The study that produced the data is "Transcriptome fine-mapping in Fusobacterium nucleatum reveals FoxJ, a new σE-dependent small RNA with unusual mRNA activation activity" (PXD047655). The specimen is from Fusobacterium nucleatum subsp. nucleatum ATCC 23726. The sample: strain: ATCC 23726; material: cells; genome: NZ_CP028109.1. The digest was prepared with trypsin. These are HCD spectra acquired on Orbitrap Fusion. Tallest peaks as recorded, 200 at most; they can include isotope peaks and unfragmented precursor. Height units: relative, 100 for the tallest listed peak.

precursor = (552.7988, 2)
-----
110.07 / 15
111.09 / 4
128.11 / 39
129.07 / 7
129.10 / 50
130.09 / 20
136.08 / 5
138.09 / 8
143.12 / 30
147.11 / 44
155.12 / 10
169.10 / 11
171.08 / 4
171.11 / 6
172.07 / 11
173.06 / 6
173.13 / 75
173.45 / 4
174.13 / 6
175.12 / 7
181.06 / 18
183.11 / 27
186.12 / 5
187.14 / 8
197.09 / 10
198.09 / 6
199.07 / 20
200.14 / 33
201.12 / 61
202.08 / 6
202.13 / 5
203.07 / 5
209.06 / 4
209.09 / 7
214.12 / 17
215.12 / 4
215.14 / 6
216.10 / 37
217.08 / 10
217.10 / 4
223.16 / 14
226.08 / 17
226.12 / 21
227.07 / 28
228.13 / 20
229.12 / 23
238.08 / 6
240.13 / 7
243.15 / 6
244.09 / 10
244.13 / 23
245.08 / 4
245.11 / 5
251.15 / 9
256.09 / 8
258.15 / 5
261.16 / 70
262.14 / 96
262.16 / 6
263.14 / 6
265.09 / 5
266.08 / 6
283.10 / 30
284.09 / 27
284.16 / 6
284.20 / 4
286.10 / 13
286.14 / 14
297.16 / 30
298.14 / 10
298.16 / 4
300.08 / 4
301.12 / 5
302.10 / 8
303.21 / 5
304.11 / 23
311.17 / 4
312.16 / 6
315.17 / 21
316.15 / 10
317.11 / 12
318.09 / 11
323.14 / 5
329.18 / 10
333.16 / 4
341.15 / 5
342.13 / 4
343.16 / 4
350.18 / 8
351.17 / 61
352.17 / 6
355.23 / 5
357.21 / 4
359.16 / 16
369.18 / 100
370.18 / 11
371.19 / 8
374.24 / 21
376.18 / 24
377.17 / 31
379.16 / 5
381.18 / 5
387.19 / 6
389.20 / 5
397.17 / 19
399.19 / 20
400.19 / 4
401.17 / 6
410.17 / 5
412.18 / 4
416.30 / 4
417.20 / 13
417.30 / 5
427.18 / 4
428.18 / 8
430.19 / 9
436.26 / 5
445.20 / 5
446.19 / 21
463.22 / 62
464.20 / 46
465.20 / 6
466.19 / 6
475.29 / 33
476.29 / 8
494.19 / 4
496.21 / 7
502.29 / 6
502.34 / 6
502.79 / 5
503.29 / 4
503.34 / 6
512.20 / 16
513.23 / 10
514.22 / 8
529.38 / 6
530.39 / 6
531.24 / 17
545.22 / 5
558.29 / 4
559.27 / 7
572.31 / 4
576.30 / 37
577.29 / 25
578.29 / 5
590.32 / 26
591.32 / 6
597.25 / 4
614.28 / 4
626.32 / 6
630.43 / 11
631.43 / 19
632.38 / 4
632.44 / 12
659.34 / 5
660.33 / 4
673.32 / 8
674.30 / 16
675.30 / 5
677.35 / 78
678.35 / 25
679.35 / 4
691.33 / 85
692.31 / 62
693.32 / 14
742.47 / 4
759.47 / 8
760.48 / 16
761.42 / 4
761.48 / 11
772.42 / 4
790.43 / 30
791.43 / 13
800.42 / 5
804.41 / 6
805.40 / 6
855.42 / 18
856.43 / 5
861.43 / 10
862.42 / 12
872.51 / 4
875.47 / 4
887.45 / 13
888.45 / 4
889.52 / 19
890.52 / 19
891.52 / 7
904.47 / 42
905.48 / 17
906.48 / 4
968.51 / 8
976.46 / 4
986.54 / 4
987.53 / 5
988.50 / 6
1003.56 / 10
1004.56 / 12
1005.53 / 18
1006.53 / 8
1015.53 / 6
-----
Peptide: VTNLSDTINK
Match confidence: 99%
Modified residues: none
Formula: C46H81N13O18
Calculated mass: 1103.5823 Da
Precursor mass error: +0.7 ppm
Protein: RNA methyltransferase, TrmH family, group 3 (trmH, D5REJ5)
Precursor neutral mass: 1103.583 Da
Assigned peaks:
- 147.11: y_1+
- 261.16: y_2+
- 374.24: y_3+
- 475.29: y_4+
- 590.32: y_5+
- 677.35: y_6+
- 790.43: y_7+
- 904.47: y_8+
- 1005.53: y_9+
- 201.12: b_2+
- 315.17: b_3+
- 129.10: y_1-H2O+
- 130.09: y_1-NH3+
- 243.15: y_2-H2O+
- 244.13: y_2-NH3+
- 357.21: y_3-NH3+
- 572.31: y_5-H2O+
- 659.34: y_6-H2O+
- 660.33: y_6-NH3+
- 772.42: y_7-H2O+
- 887.45: y_8-NH3+
- 988.50: y_9-NH3+
- 183.11: b_2-H2O+
- 297.16: b_3-H2O+
- 298.14: b_3-NH3+
- 173.13: a_2+
- 286.10: int(SDT-H2O)
- 304.11: int(SDT)
- 311.17: int(TNL-H2O)
- 316.15: int(LSD)
- 329.18: int(TNL)
- 417.20: int(LSDT)
- 430.19: int(NLSD)
- 174.13: a_2+ iso1
- 202.13: b_2+ iso1
- 262.16: y_2+ iso1
- 298.16: b_3-H2O+ iso1
- 476.29: y_4+ iso1
- 591.32: y_5+ iso1
- 678.35: y_6+ iso1
- 679.35: y_6+ iso2
- 791.43: y_7+ iso1
- 888.45: y_8-NH3+ iso1
- 905.48: y_8+ iso1
- 906.48: y_8+ iso2
- 1006.53: y_9+ iso1
Another precursor seems to contribute: VNEETLLRK (2+), giving b_2+ 214.12, y_2+ 303.21, b_3+ 343.16, y_3+ 416.30, y_4+ 529.38, y_5+ 630.43, y_6+ 759.47